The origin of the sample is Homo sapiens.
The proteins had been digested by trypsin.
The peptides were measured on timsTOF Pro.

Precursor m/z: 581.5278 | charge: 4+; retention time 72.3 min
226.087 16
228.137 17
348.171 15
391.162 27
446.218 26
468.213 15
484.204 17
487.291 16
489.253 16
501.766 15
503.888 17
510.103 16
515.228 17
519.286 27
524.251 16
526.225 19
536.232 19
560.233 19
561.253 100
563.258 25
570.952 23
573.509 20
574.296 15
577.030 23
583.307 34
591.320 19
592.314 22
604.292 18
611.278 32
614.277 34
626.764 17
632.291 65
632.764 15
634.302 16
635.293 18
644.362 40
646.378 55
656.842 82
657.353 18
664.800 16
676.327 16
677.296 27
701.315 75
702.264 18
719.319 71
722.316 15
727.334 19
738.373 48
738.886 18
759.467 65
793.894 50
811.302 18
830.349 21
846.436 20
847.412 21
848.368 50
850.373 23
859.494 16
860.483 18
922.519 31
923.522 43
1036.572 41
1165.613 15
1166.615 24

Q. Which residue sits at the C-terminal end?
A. Lysine [K].

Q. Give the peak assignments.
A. 646.378 y5, 759.467 y6 +I, 922.519 y7 +Y, 1036.572 y8 +N, 1165.613 y9 +E, 583.307 y9++, 656.842 y10++ +F, 738.373 y11++ +Y, 446.218 b4, 561.253 b5 +D, 632.291 b6 +A, 719.319 b7 +S, 848.368 b8 +E, 574.296 y9-H2O++, 793.894 y12-H2O++, 614.277 b6-H2O, 701.315 b7-H2O, 830.349 b8-H2O, 604.292 a6, 577.030 prec-H2O++++, 391.162 int. FEN

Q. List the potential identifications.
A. KTSEDASEYFENYIEELKK
Est. probability: 0.99

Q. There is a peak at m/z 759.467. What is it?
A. mz=759.467; ion=y6; description=the last 6 residues (IEELKK), charge 1+

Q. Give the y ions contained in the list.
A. y5, y6, y7, y8, y9, y10 and y11.

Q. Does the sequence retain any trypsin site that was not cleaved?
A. Missed sites: 2, after K1 and K18.